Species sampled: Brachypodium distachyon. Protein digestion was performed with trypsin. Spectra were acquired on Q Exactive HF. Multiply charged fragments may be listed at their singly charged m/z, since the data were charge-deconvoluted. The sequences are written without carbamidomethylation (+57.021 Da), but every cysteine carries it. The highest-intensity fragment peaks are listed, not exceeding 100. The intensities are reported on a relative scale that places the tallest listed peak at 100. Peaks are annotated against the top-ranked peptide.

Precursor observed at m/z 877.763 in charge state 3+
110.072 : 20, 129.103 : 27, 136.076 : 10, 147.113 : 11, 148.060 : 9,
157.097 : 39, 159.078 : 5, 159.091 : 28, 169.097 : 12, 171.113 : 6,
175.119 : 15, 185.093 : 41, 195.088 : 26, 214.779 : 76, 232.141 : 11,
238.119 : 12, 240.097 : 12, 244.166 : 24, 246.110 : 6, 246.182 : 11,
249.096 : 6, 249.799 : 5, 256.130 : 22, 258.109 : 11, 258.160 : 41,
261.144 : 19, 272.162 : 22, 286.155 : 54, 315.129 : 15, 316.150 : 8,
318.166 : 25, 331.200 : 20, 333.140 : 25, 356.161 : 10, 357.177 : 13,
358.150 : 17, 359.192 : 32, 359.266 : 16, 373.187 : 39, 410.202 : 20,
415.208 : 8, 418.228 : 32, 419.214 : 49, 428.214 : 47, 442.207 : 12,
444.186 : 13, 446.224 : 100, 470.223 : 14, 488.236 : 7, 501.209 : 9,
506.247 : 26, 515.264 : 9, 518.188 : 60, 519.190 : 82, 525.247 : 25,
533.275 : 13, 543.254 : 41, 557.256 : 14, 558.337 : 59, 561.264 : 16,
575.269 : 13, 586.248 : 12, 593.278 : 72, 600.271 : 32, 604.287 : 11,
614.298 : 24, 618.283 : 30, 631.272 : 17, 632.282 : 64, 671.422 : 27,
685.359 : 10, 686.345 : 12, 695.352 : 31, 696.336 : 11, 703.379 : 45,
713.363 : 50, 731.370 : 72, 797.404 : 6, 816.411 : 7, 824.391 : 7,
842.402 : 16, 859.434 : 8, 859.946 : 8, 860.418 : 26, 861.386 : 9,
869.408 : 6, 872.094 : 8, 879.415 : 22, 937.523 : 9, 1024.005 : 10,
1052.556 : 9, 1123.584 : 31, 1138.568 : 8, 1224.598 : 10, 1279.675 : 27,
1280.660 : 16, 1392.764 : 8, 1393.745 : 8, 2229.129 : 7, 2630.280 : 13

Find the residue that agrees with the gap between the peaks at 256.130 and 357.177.
Gap: 101.047 | Match: threonine (T) | Residue mass: 101.048

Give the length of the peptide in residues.
26 residues long.

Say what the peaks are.
y1 +R (175.119); y2 +G (232.141); y6 (558.337); y7 +I (671.422); y9 +EH (937.523); y10 +D (1052.556); y11 +A (1123.584); y13 +GV (1279.675); y14 +I (1392.764); b2 +SP (185.093); b3 +A (256.130); b4 +T (357.177); b6 +ND (586.248); b3-H2O (238.119); a2 (157.097); parent-NH3+++ (872.094); imm(H) (110.072)

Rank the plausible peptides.
SPATNDAQESHTIGVADEHIGAVVGR [high, 99%]

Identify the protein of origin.
K Homology domain-containing protein (LOC100842554, I1IE46), residues 265 to 290.

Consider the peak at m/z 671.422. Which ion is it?
m/z 671.422 is y7: the last 7 residues (IGAVVGR), charge 1+.

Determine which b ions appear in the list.
b2, b3, b4 and b6.